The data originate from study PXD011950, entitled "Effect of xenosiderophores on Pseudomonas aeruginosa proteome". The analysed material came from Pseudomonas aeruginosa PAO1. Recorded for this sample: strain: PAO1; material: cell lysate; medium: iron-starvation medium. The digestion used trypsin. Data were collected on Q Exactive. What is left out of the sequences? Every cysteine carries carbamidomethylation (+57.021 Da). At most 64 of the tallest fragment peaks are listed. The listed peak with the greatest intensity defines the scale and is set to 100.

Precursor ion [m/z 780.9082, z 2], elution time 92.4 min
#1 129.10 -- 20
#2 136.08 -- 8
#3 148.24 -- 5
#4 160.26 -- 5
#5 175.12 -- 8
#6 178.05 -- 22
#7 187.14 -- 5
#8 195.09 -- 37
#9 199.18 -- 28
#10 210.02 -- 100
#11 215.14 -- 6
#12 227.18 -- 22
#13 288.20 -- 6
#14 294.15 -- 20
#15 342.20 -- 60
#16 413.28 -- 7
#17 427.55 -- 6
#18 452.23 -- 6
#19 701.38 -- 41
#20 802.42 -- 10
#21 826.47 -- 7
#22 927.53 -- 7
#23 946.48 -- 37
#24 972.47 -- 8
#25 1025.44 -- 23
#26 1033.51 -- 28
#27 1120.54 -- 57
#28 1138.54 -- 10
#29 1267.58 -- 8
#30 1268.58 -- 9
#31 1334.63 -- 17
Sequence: LLDVSSGSTPGGMLAR
Estimated confidence: confident, 99%
Chemical formula: C65H113N19O23S
Calculated monoisotopic mass: 1559.7977 Da
Precursor error: +2.6 ppm
Bonds covered: 8 of 15
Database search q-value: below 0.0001
From protein: Endolytic murein transglycosylase (mltG, Q9HZN7)
Location: 41-56
Organism: Pseudomonas aeruginosa
Neutral mass: 1559.802 Da
Residues whose order the peaks leave open: G7-S8, P10-A15
Identified fragments: 342.20 -> b(3), 1120.54 -> y(12), 701.38 -> y(7), 946.48 -> y(10), 199.18 -> a(2), 1033.51 -> y(11), 227.18 -> b(2), 1334.63 -> y(14), 802.42 -> y(8), 175.12 -> y(1)